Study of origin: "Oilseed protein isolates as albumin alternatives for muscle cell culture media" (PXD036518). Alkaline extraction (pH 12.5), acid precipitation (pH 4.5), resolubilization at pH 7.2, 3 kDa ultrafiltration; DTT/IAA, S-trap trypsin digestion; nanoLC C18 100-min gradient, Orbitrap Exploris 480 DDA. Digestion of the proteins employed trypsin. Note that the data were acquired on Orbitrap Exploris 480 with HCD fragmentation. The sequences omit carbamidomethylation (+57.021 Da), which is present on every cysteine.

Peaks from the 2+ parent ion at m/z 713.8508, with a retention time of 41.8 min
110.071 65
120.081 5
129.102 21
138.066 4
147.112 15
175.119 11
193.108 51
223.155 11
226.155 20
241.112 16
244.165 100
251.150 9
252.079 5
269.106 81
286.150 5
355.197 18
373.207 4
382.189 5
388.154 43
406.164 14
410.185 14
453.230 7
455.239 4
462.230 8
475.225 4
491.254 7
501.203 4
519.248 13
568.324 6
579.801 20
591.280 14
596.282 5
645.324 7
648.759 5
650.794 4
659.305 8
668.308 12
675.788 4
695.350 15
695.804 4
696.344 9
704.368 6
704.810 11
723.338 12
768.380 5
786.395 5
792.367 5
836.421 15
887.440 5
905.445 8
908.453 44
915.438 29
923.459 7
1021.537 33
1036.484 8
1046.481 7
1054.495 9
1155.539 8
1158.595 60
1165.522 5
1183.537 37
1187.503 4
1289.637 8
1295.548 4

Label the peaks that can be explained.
{"147.112": "y1", "244.165": "y2", "373.207": "y3", "591.280": "y5", "704.368": "y6", "908.453": "y8", "1021.537": "y9", "1158.595": "y10", "579.801": "y10^2", "1289.637": "y11", "645.324": "y11^2", "269.106": "b2", "406.164": "b3", "519.248": "b4", "723.338": "b6", "836.421": "b7", "923.459": "b8", "462.230": "b8^2", "1054.495": "b9", "1183.537": "b10", "129.102": "y1-18", "226.155": "y2-18", "355.197": "y3-18", "388.154": "b3-18", "905.445": "b8-18", "453.230": "b8-18^2", "1036.484": "b9-18", "1165.522": "b10-18", "241.112": "a2", "491.254": "a4", "1155.539": "a10", "223.155": "HI-28 internal", "251.150": "HI internal", "382.189": "MHI internal", "455.239": "HIGF internal", "110.071": "imm H", "120.081": "imm F"}

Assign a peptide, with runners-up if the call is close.
HMHIGFISMEPK
Chance of being right: 99%

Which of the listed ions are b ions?
b2, b3, b4, b6, b7, b8, b9 and b10.

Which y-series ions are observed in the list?
y1, y2, y3, y5, y6, y8, y9, y10 and y11.

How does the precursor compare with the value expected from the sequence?
The mass error is -1.9 ppm, as the calculated m/z is 713.8521.

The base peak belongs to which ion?
m/z 244.165 is y2: the last 2 residues (PK), charge 1+.